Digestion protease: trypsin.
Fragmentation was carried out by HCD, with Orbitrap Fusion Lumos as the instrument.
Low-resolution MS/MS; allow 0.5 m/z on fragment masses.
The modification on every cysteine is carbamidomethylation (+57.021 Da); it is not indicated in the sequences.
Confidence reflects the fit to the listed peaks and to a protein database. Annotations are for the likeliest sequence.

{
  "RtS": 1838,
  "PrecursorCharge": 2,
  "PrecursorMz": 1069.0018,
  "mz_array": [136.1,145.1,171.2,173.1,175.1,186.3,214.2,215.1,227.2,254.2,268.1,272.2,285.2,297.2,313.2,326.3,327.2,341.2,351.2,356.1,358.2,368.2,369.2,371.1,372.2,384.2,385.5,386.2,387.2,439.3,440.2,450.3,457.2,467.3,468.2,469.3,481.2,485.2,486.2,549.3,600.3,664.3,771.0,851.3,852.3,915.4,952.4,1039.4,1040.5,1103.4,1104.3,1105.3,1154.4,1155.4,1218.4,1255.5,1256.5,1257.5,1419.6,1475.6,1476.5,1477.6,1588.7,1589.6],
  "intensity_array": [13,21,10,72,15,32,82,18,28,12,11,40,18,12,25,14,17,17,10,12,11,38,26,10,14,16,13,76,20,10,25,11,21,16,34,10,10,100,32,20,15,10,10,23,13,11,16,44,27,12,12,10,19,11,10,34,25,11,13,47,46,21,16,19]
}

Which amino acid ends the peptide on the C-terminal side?
Residue: arginine (R).

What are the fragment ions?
{"136.1": "Y immonium", "145.1": "a2", "173.1": "b2", "175.1": "y1", "254.2": "b3-H2O", "272.2": "b3", "358.2": "a4", "368.2": "b4-H2O", "386.2": "b4", "387.2": "b4 isotope", "457.2": "a5", "467.3": "b5-H2O", "468.2": "b5-NH3", "469.3": "b5-NH3 isotope", "485.2": "b5", "486.2": "b5 isotope", "549.3": "y4", "664.3": "y5", "915.4": "y8", "1103.4": "y10", "1218.4": "y11", "1588.7": "b16", "1589.6": "b16 isotope"}

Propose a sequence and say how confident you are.
TAVNVIGYTDSTGGHDLNM(+15.99)R (99%)

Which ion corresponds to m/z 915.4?
Identity of m/z 915.4: y8 - the last 8 residues (GGHDLNMR), charge 1+.